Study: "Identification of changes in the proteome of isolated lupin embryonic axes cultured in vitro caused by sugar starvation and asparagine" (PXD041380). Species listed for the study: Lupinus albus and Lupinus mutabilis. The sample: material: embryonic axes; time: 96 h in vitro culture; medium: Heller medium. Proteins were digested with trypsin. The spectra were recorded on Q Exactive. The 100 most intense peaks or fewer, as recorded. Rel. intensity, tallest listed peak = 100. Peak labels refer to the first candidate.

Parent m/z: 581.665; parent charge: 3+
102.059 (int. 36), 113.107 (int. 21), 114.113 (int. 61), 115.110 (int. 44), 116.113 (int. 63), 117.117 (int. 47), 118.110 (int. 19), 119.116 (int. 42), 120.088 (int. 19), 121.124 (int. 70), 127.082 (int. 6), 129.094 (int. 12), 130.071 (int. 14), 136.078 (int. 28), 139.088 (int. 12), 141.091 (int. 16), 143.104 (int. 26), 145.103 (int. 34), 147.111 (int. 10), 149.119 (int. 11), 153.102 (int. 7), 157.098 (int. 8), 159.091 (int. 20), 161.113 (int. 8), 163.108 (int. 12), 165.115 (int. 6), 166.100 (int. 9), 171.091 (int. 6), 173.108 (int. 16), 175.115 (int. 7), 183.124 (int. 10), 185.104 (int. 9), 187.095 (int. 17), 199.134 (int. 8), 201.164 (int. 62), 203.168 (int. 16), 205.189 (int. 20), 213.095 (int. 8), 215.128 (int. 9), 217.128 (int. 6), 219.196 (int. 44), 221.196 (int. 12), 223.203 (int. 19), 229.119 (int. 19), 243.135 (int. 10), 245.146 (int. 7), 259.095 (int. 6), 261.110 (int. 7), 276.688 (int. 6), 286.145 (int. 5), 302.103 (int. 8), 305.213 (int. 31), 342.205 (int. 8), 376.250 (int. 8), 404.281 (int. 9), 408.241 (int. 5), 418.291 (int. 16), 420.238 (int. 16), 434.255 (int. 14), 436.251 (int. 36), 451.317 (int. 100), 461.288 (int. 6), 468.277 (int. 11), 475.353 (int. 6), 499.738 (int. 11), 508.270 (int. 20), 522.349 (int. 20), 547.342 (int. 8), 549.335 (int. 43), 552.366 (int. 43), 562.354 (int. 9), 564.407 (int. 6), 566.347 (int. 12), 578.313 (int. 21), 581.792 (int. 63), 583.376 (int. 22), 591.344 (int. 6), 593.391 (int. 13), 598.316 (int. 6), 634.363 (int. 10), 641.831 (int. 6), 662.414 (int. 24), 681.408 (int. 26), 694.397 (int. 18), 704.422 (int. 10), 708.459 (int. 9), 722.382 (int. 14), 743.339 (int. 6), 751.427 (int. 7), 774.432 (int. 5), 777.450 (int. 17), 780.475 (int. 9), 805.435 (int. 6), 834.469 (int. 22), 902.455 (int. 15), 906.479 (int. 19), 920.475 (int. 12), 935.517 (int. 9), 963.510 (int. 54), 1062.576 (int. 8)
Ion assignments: 451.317: y1 +K(itraq8), 552.366: y2 +T, 276.688: y2^2+, 681.408: y3 +E, 780.475: y4 +V, 436.251: b1 +(itraq8)-M, 549.335: b2 +L, 662.414: b3 +I, 777.450: b4 +D, 834.469: b5 +G, 963.510: b6 +E, 1062.576: b7 +V, 935.517: a6, 305.213: whole tag, 113.107: reporter, 114.113: reporter, 115.110: reporter, 116.113: reporter, 117.117: reporter, 118.110: reporter, 119.116: reporter
Ranked matches:
1) (itraq8)-MLIDGEVETK(itraq8) (very strong, 99%)
Mods: an iTRAQ 8-plex tag on the N-terminus and an iTRAQ 8-plex tag on K10 | Formula: C62[13C]14H131N17[15N]2O24S | Theoretical neutral mass: 1741.9745 Da | Explained intensity: 39% | Cleavages seen: 9 of 9 | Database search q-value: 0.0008 | Precursor neutral mass: 1741.973 Da